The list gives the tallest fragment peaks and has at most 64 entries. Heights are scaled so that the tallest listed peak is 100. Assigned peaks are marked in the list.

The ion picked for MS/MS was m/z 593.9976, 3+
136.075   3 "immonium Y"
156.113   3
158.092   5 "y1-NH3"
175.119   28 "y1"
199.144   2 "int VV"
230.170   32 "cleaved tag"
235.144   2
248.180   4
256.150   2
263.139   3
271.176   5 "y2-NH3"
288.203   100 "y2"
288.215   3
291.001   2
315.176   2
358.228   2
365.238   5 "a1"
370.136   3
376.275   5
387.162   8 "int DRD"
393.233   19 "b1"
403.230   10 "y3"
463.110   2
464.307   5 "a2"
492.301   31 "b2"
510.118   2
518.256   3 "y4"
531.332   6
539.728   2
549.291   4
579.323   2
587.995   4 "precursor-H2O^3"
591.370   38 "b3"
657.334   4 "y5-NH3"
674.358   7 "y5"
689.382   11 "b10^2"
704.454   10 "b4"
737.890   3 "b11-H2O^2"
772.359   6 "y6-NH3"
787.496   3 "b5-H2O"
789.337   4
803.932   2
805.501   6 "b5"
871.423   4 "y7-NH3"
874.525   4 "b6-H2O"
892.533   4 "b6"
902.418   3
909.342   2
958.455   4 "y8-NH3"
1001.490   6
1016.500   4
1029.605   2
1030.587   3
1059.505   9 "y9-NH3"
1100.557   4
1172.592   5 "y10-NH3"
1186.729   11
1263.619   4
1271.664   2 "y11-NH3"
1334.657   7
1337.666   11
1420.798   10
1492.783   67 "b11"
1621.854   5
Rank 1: (tmt)-YVVITSVDRDDLR
Assignment confidence: very high, 99%
Mods: a TMT 6/10/11-plex tag on the N-terminus
Formula: C75[13C]4H131N20[15N]O25
Error: -1.1 ppm
Intensity explained: 78%
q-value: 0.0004
Precursor neutral mass: 1778.971 Da

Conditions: Enzymatic digestion was performed using trypsin. For these measurements the instrument was Orbitrap Fusion Lumos.